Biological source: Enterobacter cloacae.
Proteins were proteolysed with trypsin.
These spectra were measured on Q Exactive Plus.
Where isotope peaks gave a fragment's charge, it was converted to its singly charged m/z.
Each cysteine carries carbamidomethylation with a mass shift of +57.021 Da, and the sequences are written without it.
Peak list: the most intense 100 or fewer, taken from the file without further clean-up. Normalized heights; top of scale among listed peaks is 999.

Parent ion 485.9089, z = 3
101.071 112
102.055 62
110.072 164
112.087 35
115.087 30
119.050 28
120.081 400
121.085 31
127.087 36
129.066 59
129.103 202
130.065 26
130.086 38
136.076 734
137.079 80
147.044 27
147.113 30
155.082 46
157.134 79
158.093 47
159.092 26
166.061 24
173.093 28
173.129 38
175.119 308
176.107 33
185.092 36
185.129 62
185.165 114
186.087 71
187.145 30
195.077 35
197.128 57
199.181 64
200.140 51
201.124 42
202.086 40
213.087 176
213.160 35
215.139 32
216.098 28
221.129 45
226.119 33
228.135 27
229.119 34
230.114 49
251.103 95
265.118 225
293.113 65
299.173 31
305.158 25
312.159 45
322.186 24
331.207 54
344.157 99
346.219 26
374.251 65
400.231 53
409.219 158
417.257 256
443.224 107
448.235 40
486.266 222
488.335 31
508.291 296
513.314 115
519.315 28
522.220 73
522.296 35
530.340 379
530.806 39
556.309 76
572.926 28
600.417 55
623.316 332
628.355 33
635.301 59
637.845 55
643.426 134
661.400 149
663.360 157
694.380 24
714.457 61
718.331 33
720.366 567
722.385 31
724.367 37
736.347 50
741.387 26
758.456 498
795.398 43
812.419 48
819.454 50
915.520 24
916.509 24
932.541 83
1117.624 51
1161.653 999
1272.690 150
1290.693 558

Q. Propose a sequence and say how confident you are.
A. DYKDLTPDVSFR
Confidence: 0.99
Runners-up: none

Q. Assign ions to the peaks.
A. 112.087 (R-17 immonium); 120.081 (F immonium); 121.085 (F immonium 13C); 136.076 (Y immonium); 137.079 (Y immonium 13C); 158.093 (y1-17); 175.119 (y1); 251.103 (a2); 305.158 (y2-17); 312.159 (y5^2+); 322.186 (y2); 409.219 (y3); 508.291 (y4); 522.220 (b4); 623.316 (y5); 635.301 (b5); 718.331 (b6-18); 720.366 (y6); 736.347 (b6)

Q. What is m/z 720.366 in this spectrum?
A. For m/z 720.366, the assignment is y6: the last 6 residues (PDVSFR), charge 1+.